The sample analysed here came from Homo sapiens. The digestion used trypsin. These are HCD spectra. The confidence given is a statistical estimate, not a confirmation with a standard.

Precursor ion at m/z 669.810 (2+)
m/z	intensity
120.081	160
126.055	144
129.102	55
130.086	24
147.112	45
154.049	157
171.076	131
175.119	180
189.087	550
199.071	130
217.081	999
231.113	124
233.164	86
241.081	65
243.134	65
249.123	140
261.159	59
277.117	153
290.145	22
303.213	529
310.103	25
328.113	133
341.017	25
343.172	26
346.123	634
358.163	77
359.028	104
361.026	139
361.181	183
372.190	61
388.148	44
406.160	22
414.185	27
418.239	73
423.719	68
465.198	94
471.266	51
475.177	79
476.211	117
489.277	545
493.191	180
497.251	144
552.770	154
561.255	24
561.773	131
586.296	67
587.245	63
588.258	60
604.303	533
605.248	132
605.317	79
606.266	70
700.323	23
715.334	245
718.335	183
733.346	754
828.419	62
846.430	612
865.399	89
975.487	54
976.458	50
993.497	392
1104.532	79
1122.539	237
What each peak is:
217.081,b2
733.346,y6
346.123,b3
846.430,y7
189.087,a2
489.277,y4
604.303,y5
303.213,y2
993.497,y8
715.334,y6-H2O
1122.539,y9
493.191,b4
120.081,immonium F
552.770,y9-H2O^2+
277.117,int(EF)
497.251,y8^2+
249.123,int(EF-CO)
328.113,b3-H2O
561.773,y9^2+
199.071,b2-H2O
465.198,a4
233.164,int(FL-CO)
1104.532,y9-H2O
475.177,b4-H2O
358.163,int(LED)
418.239,y3
423.719,y7^2+
586.296,y5-H2O
243.134,int(LE)
828.419,y7-H2O
261.159,int(FL)
129.102,y1-H2O
975.487,y8-H2O
471.266,y4-H2O
147.112,y1
388.148,int(Q[+0.9840]EF-H2O)
343.172,int(ADR)
130.086,y1-NH3
406.160,int(Q[+0.9840]EF)
Call: SQ[+0.9840]EFLEDADRK (prob. 0.99)
Mods: deamidation on Q2; Formula: C56H87N15O23; Theoretical neutral mass: 1337.6099 Da; Matched intensity: 79%; Bonds covered: 9 of 10; Neutral mass: 1337.605 Da